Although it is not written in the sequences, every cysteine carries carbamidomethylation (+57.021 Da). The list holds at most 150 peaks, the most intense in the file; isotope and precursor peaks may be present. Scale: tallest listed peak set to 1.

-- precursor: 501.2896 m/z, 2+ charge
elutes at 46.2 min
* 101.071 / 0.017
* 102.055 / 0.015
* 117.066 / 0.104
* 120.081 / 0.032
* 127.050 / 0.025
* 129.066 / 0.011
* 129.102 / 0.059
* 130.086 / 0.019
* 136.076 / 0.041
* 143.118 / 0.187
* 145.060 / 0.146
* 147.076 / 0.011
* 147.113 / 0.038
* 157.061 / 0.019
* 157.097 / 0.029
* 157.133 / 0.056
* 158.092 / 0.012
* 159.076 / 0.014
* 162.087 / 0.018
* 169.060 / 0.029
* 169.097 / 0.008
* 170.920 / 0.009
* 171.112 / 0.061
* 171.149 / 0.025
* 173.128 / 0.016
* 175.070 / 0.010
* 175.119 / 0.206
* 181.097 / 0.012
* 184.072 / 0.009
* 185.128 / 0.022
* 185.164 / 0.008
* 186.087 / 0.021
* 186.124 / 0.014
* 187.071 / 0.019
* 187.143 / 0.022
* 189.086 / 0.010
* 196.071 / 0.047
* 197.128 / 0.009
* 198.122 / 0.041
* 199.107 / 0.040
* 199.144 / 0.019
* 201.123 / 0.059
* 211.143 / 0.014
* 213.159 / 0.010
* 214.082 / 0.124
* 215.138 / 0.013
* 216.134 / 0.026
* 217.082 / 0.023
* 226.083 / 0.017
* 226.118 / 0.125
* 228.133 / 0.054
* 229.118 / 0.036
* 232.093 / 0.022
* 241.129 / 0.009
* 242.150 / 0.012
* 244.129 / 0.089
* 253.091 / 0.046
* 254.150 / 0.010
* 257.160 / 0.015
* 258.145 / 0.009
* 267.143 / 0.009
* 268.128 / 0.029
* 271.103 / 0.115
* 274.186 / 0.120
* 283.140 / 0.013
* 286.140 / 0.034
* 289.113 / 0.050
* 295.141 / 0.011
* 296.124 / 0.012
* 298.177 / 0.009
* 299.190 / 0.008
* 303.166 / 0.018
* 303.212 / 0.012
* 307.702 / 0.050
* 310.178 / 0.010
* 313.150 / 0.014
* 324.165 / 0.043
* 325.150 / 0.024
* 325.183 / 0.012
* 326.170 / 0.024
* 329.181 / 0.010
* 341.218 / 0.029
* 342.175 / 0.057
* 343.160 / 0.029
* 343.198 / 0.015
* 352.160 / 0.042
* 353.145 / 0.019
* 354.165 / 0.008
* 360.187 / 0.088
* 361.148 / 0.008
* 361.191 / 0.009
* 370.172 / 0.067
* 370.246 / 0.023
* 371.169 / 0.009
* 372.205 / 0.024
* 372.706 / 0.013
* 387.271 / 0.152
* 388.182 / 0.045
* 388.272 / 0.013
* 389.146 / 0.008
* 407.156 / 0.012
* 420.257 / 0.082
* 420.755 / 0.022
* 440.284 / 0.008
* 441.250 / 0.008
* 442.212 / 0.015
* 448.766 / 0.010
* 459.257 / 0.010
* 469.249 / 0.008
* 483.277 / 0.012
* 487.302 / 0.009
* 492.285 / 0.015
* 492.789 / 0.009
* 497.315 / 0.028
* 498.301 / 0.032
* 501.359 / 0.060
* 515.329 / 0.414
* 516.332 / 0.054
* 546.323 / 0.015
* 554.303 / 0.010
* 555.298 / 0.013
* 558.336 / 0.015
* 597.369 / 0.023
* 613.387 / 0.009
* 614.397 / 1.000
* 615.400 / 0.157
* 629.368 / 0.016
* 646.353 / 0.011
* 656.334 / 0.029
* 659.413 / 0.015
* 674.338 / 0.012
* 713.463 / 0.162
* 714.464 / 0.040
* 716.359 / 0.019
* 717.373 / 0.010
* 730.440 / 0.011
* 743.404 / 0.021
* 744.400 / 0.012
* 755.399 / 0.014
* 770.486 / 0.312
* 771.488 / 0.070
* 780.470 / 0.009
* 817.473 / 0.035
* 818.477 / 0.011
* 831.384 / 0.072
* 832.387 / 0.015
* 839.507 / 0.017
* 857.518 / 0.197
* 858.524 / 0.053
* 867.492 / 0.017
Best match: GSSGVVQLVR
Match probability: 0.99
Chemical formula: C42H76N14O14
Monoisotopic mass: 1000.5665 Da
Mass error: -1.9 ppm
Intensity explained: 69%
Bond coverage: 8 of 9
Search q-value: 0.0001
Protein match: mitogen-activated protein kinase kinase (MARPO_0015s0047, A0A2R6XGK1)
Position in protein: 75-84
Order taken from the database: G1-S2
Fragment matches: 101.071 (imm. Q), 117.066 (a2), 127.050 (b2-H2O), 129.102 (internal-GV-CO), 145.060 (b2), 147.076 (internal-SS-CO), 157.061 (internal-SS-H2O), 157.097 (internal-GV), 158.092 (y1-NH3), 171.149 (internal-VV-CO), 175.070 (internal-SS), 175.119 (y1), 185.164 (internal-LV-CO), 199.144 (internal-VV), 213.159 (internal-LV), 214.082 (b3-H2O), 226.118 (internal-SGV-H2O), 228.133 (internal-VQ), 232.093 (b3), 242.150 (internal-QL), 244.129 (internal-SGV), 257.160 (y2-NH3), 271.103 (b4-H2O), 274.186 (y2), 289.113 (b4), 299.190 (y5-NH3(2+)), 307.702 (y5(2+)), 341.218 (internal-VQL), 343.198 (internal-SGVV), 360.187 (a5), 361.191 (a5 13C), 370.172 (b5-H2O), 370.246 (y3-NH3), 387.271 (y3), 388.182 (b5), 388.272 (y3 13C), 420.257 (y8-H2O(2+)), 420.755 (y8-H2O(2+) 13C), 440.284 (internal-VVQL), 492.285 (prec-H2O(2+)), 492.789 (prec-H2O(2+) 13C), 497.315 (y4-H2O), 498.301 (y4-NH3), 515.329 (y4), 516.332 (y4 13C), 597.369 (y5-NH3), 614.397 (y5), 615.400 (y5 13C), 713.463 (y6), 714.464 (y6 13C), 770.486 (y7), 771.488 (y7 13C), 839.507 (y8-H2O), 857.518 (y8), 858.524 (y8 13C)

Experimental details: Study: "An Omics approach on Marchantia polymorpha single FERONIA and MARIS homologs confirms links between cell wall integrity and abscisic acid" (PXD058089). Species: Marchantia polymorpha. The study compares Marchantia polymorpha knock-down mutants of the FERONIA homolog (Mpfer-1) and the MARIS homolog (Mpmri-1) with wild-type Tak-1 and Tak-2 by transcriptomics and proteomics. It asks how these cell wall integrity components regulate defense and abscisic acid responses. The sample: run type: fraction series; material: thallus with rhizoids; pooled conditions: Tak-1, Tak-2, Mpfer-1, Mpmri-1; extract: strong cation exchange fractionation; fraction: SCX fraction 5. Protease: trypsin. The instrument in this experiment was Q Exactive Plus; ions were fragmented by HCD.